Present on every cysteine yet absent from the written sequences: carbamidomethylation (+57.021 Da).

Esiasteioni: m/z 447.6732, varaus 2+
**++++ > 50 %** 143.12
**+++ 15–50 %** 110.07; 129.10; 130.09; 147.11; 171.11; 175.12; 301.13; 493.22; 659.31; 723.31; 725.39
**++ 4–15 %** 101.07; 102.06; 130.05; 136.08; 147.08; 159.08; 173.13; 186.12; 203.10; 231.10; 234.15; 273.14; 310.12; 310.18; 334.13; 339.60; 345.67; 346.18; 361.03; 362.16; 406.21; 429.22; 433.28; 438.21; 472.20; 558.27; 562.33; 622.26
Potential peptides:
1. HGYNM[+15.9949]EQ (confidence 0.55)
Neutral mass: 893.332 Da
Assignments: y1 (147.08), b4 (472.20), b5 2+ (310.12), y1-NH3 (130.05), imm. Q (101.07), imm. E (102.06), imm. H (110.07), imm. Y (136.08)

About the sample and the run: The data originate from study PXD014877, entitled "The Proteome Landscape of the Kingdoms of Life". Recorded for this sample: organism: Gallus gallus; fraction: high-pH fraction 7. Proteolysis: trypsin. Note that the data were acquired on Q Exactive with HCD fragmentation.